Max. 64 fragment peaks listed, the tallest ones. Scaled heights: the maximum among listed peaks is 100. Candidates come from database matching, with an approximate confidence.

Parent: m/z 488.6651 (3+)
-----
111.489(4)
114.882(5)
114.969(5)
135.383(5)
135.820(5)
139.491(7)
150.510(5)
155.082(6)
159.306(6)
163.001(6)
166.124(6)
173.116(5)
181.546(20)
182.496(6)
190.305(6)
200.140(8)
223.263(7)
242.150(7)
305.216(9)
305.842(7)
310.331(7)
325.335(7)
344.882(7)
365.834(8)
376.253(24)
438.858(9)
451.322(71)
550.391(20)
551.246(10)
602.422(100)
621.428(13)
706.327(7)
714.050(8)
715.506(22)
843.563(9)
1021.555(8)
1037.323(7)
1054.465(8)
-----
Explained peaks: 451.322 = y1 +K[TMTpro], 550.391 = y2 +V, 621.428 = y3 +A, 376.253 = b1 +[TMTpro]-A, 602.422 = b3 +LL, 715.506 = b4 +I, 843.563 = b5 +Q, 242.150 = internal IQ, 305.216 = whole tag
Best match: [TMTpro]-ALLIQAVK[TMTpro]
Reliability: almost certain, 99%
Molecular formula: C56[13C]14H124N12[15N]4O16 | Share of listed intensity explained: 58% | Backbone bonds with an ion: 6 of 7 | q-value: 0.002 | Residues whose order the peaks leave open: none

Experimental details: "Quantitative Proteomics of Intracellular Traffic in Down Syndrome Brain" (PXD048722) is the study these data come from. The sample was taken from Mus musculus. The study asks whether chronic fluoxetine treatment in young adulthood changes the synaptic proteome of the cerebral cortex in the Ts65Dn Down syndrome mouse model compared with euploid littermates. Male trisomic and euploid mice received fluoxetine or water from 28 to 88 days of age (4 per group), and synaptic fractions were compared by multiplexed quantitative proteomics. Sample details: strain: Ts65Dn x B6C3F1 offspring; material: cerebral cortex synaptic fraction; extract: Triton-insoluble synaptic fraction. The protease here was trypsin. Instrument = Orbitrap Fusion.